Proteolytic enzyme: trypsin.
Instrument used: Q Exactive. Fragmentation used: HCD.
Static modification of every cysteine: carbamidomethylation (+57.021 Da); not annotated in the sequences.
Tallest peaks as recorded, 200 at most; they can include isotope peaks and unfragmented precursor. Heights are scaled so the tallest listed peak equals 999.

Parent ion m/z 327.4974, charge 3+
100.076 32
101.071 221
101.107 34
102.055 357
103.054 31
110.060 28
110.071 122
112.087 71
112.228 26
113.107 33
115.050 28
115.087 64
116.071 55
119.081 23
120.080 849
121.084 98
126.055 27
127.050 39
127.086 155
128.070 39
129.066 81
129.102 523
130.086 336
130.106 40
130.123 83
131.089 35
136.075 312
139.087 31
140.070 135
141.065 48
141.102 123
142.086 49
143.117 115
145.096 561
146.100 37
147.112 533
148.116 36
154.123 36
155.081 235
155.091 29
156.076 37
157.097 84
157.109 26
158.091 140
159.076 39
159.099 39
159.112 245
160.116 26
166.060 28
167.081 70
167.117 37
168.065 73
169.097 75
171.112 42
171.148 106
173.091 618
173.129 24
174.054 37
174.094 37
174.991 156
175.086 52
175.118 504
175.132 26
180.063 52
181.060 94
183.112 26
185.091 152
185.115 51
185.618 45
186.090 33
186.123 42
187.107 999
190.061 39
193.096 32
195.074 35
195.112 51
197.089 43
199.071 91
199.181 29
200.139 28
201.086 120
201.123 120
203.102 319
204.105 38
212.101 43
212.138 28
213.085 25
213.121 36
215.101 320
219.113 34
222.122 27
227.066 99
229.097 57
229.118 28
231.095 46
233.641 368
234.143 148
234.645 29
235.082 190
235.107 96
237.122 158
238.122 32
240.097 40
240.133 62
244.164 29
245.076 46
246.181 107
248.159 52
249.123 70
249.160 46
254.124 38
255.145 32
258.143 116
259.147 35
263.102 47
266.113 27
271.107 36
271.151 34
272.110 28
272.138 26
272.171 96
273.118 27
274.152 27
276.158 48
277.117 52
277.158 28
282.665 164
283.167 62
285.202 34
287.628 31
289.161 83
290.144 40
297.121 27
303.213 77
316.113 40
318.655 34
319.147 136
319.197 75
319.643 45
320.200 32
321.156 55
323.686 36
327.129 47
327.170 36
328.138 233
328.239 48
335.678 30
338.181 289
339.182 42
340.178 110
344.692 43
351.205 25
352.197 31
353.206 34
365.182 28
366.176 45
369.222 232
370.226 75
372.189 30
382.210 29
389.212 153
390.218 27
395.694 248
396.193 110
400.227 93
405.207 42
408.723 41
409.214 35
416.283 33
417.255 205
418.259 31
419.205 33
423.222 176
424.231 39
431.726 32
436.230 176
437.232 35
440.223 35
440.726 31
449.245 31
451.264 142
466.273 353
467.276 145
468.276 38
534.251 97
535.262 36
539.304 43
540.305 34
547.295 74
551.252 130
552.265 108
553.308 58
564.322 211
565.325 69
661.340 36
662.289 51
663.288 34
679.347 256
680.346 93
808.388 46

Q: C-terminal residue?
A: Lysine [K].

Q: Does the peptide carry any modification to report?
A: No, none.

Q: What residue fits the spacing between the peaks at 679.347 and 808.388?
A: Measured gap 129.041 versus residue mass 129.043: a match to glutamate (E).

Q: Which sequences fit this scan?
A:
- TAEDFNRK (high)

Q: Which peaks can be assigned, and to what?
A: 147.112 = y1, 303.213 = y2, 417.255 = y3, 564.322 = y4, 282.665 = y4^2, 679.347 = y5, 340.178 = y5^2, 808.388 = y6, 173.091 = b2, 129.102 = y1-H2O, 130.086 = y1-NH3, 285.202 = y2-H2O, 400.227 = y3-NH3, 547.295 = y4-NH3, 274.152 = y4-NH3^2, 661.340 = y5-H2O, 395.694 = y6-H2O^2, 155.081 = b2-H2O, 145.096 = a2, 316.113 = internal AED, 101.107 = imm K, 102.055 = imm E, 112.087 = imm R-NH3, 120.080 = imm F, 121.084 = imm F M+1, 130.106 = y1-H2O M+1, 131.089 = y1-NH3 M+1, 146.100 = a2 M+1, 148.116 = y1 M+1, 174.094 = b2 M+1, 283.167 = y4^2 M+1, 396.193 = y6-H2O^2 M+1, 418.259 = y3 M+1, 565.325 = y4 M+1, 680.346 = y5 M+1

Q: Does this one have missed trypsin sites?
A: 1, located after R7.

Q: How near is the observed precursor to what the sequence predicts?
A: The m/z should be 327.4980 in theory, so the error is -2.0 ppm.